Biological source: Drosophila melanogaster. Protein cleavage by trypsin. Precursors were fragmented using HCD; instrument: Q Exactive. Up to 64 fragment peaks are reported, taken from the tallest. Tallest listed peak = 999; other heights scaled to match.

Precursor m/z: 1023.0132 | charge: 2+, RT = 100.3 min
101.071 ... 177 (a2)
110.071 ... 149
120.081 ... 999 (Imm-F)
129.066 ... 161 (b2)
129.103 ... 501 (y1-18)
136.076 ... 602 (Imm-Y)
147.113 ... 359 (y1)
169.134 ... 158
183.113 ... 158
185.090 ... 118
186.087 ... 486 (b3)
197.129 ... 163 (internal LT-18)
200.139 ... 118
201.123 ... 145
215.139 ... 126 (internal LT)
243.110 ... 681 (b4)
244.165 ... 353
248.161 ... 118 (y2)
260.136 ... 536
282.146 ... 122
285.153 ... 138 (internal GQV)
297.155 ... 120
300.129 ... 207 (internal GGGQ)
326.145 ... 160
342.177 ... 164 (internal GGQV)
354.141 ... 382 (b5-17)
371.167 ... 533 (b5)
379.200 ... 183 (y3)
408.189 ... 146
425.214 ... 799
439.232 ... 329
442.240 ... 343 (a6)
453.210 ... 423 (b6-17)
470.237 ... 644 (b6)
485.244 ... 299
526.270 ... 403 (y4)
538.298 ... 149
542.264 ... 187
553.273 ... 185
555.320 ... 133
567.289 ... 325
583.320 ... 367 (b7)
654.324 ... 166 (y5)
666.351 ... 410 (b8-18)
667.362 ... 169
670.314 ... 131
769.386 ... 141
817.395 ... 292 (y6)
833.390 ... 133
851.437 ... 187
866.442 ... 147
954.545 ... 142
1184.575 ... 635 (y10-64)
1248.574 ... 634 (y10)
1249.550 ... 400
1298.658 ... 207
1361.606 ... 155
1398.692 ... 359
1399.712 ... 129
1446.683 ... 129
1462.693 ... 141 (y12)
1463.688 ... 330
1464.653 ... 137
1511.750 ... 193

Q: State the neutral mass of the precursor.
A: The expression (m/z − 1.00728) × 2 evaluates to 2044.012 Da.

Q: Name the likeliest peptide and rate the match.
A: AGGGQVLTIGQM(ox)VYQFMTK
How sure: very strong

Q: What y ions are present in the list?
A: y1, y2, y3, y4, y5, y6, y10 and y12.

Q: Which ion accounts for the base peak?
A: Peak at m/z 120.081, assigned Imm-F: the immonium ion of phenylalanine.